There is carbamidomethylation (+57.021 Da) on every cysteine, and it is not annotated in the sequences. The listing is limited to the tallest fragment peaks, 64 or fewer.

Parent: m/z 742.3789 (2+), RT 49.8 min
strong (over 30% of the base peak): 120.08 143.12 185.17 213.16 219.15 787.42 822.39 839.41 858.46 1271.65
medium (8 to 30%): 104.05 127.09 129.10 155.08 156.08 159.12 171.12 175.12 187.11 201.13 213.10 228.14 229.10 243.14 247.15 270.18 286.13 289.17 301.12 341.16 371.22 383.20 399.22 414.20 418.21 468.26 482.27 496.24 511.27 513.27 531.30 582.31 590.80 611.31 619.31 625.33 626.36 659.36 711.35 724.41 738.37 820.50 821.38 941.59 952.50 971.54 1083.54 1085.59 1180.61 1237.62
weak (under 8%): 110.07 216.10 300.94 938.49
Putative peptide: FVGPMIQEAGLQGH, confident, 99%
Molecular formula: C66H102N18O19S; Theoretical neutral mass: 1482.7289 Da; Error: +9.6 ppm; Matched intensity: 41%; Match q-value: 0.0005; Organism: Brochothrix thermosphacta; Neutral mass: 1482.743 Da; Stretches of unproven order: F1-V2, G10-L11
Fragment annotation: [(104.05, "immonium M"), (110.07, "immonium H"), (120.08, "immonium F"), (156.08, "y1"), (213.10, "y2"), (219.15, "a2"), (247.15, "b2"), (286.13, "internal GPM"), (341.16, "y3"), (511.27, "y5"), (582.31, "y6"), (590.80, "y11^2"), (619.31, "y12^2"), (711.35, "y7"), (822.39, "y8-NH3"), (839.41, "y8"), (952.50, "y9"), (1083.54, "y10"), (1237.62, "y12"), (1271.65, "b12")]

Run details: The sample: material: bacterial cells; medium: meat simulation medium; time: exponential growth phase. Proteins were digested with trypsin. Note that the data were acquired on Q Exactive HF-X with HCD fragmentation.